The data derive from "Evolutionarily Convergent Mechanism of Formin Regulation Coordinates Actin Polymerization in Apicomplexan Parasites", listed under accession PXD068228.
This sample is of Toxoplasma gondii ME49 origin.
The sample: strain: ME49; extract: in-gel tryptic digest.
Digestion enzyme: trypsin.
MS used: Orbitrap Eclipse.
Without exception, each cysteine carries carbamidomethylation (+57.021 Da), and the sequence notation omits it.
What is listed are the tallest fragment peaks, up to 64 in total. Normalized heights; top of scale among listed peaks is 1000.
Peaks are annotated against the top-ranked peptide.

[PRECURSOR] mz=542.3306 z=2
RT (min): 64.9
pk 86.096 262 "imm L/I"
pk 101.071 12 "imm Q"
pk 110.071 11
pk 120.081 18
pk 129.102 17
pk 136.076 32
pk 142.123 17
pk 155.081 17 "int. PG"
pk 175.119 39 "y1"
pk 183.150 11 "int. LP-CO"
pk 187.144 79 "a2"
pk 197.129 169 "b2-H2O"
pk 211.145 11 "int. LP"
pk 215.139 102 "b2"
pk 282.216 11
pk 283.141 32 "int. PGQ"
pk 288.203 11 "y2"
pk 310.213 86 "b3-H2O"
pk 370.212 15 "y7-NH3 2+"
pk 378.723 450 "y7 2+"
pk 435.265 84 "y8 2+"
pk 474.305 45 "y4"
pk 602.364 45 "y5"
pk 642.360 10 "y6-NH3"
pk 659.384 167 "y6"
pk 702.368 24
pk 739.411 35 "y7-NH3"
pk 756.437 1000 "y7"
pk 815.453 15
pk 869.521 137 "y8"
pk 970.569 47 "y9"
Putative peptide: LTLPGQSVLR
Probability correct: 0.99
PTMs: none
Formula: C48H86N14O14
Calculated monoisotopic mass: 1082.6448 Da
Share of listed intensity explained: 95%
Bond coverage: 8 of 9
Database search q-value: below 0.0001
Protein match: Uncharacterized protein (TGME49_240060, A0A125YYK6)
Protein's organism: Toxoplasma gondii